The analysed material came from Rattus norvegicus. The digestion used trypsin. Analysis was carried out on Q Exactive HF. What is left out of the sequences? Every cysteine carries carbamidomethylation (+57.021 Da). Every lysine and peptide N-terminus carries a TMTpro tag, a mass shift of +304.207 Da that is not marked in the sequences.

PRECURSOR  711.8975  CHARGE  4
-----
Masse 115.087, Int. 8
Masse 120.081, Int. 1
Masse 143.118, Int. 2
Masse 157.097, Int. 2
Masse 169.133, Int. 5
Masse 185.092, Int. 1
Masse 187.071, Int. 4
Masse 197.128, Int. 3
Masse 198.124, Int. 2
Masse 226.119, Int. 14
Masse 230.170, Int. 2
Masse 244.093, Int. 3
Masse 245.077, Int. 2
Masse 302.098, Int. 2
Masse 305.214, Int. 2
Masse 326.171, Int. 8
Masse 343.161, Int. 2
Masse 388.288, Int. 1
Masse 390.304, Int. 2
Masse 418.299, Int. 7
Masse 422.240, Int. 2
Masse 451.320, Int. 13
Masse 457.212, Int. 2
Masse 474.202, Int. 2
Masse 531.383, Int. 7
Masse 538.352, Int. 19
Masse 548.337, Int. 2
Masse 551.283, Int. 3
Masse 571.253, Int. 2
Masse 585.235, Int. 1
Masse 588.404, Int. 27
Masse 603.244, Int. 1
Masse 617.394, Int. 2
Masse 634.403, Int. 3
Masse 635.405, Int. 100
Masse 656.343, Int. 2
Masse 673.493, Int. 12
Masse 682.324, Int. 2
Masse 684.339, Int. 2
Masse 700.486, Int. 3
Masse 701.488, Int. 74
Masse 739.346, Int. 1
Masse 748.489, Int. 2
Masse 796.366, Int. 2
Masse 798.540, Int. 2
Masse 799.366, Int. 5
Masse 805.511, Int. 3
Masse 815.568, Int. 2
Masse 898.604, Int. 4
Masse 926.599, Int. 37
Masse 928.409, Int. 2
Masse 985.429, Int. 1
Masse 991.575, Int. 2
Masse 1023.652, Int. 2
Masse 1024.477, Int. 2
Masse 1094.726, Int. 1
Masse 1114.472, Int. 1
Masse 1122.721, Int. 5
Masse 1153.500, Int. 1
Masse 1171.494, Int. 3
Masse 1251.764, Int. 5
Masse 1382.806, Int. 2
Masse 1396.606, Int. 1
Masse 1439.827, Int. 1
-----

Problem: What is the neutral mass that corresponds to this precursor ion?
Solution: Using (m/z − 1.00728) × 4, the mass is 2843.561 Da.

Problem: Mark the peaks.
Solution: y1+ (451.320) | y2+ (538.352) | y3+ (635.405) | y4+ (748.489) | y5+ (805.511) | y7+ (991.575) | b1+ (418.299) | b2+ (531.383) | b3+ (588.404) | b4+ (701.488) | b5+ (798.540) | b6+ (926.599) | b7+ (1023.652) | b8+ (1122.721) | b9+ (1251.764) | b10+ (1382.806) | b11+ (1439.827) | y3-H2O+ (617.394) | a1+ (390.304) | a4+ (673.493) | a6+ (898.604) | a8+ (1094.726) | int PS-CO (157.097) | int PV-CO (169.133) | int PS (185.092) | int EG (187.071) | int PV (197.128) | int PQ-CO (198.124) | int PQ (226.119) | int GEG (244.093) | int DE (245.077) | int DEG (302.098) | int PVE (326.171) | int GGLD (343.161) | int PQPV (422.240) | int PVEM (457.212) | int PQPVE (551.283) | int PVEMGG (571.253) | int PQPVEM (682.324) | cleaved tag (305.214)

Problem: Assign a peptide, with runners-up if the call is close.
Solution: {"LLGLPQPVEMGGLDEGEGLPSK": "near certain, 99%"}

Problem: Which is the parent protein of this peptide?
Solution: protein-tyrosine-phosphatase (Ptpn5, A0A0G2QC31), residues 51 to 72.

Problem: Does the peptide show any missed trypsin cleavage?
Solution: No, none.